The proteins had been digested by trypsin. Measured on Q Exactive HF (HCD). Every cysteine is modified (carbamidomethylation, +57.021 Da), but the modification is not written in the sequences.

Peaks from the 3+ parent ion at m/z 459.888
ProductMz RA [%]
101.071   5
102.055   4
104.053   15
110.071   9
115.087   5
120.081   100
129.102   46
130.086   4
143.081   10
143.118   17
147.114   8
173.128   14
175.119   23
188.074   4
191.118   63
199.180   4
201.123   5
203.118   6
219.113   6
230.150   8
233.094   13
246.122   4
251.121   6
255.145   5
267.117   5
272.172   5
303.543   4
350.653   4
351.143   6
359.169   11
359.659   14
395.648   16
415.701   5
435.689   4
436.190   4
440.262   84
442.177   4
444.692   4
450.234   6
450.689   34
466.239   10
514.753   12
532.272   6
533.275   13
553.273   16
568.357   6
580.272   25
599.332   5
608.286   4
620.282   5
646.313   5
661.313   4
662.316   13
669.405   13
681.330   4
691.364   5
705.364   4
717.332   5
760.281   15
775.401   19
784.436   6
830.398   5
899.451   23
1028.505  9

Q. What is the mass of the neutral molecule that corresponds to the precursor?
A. Take the m/z, subtract 1.00728, multiply what remains by 3, and you get 1376.642 Da.

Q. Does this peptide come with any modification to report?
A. Yes, the following: deamidation on N6.

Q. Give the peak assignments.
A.
175.119 y1 +R
272.172 y2 +P
440.262 y4 +PA
568.357 y5 +K
669.405 y6 +T
784.436 y7 +N(deam)
899.451 y8 +D
450.234 y8^2
1028.505 y9 +E
514.753 y9^2
580.272 y10^2 +M
219.113 b2 +AF
255.145 y2-NH3
191.118 a2
230.150 internal TK
102.055 imm(E)
104.053 imm(M)
120.081 imm(F)

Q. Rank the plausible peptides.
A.
  AFMEDN(deam)TKPAPR: near certain

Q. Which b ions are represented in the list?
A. b2.

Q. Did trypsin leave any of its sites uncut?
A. There are none.